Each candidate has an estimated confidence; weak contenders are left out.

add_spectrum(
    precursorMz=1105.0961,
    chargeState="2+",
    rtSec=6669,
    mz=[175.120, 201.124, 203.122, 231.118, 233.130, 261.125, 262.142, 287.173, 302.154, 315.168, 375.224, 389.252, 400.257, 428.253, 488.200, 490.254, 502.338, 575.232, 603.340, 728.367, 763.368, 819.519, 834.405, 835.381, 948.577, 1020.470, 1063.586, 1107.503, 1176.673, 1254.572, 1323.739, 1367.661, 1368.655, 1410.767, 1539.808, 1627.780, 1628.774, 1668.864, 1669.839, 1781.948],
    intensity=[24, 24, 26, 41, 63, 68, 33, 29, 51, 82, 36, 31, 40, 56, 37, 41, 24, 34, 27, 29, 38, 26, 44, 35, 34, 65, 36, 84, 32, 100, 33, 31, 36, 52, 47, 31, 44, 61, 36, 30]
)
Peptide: ISGGLLEESFLDEGFLLNKK, probability 99%
Chemical formula: C101H161N23O32
Monoisotopic mass: 2208.1678 Da
Matched intensity: 36%
Backbone bonds with an ion: 12 of 19
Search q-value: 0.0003
Taxon: Bombyx mori
Measured neutral mass: 2208.178 Da
Residues whose order the peaks leave open: I1-S2, D12-E13, G14-L16, N18-K20
Explained peaks:
b4 315.168
y14 1668.864
b5 428.253
y12 1410.767
y13 1539.808
a5 400.257
y9 1063.586
y11 1323.739
y10 1176.673
y3 389.252
y15 1781.948
a4 287.173
y7 819.519
b2 201.124
y4 502.338

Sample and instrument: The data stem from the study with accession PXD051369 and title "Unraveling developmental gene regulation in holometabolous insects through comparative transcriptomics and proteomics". The specimen is from Bombyx mori. Sample conditions: material: whole animal; time: pupa, day 3 post-pupation; stage: pupa. The digest was prepared with trypsin. Instrument used: Orbitrap Exploris 480. Fragmentation used: HCD.